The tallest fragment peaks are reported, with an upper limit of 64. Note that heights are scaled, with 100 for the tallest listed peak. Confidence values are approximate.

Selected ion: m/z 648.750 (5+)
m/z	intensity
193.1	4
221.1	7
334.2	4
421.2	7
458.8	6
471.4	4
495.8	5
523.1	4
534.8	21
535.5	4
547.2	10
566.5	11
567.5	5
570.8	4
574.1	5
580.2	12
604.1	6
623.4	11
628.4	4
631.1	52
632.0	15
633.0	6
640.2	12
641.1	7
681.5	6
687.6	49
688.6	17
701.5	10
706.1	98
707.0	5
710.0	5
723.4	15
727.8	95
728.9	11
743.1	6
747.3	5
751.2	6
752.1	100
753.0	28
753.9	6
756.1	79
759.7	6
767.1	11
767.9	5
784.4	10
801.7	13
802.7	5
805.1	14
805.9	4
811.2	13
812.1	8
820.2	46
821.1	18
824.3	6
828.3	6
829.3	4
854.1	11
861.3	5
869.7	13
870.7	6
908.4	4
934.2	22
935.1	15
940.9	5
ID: GYLSPYFINKPETGAVELESPFILLADKK - 99%
Elemental formula: C153H235N33O44
Calculated mass: 3238.7166 Da
Explained intensity: 48%
Order taken from the database: G1-Y2, P5-Y6, N9-T13, S20-K29
Peak annotations: a2 at 193.1, b2 at 221.1, b3 at 334.2, b4 at 421.2, y14 3+ at 534.8, y10 2+ at 566.5, y11 2+ at 631.1, b6 at 681.5, y6 or y12 2+ at 687.6, y13 2+ at 752.1, b13 2+ at 756.1, y21 3+ at 767.1, b14 2+ at 784.4, y14 2+ at 801.7, y22 3+ at 805.1, b15 2+ at 820.2, b7 at 828.3, b7 M+1 at 829.3, y23 3+ at 854.1, b16 2+ at 869.7, b17 2+ at 934.2

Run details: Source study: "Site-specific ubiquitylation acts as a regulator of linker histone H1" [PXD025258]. Sample conditions: method: intact protein mass, micrOTOF II ESI-TOF. The digest was prepared with trypsin. Frag. method: CID. Fragment m/z values are accurate only to about 0.5.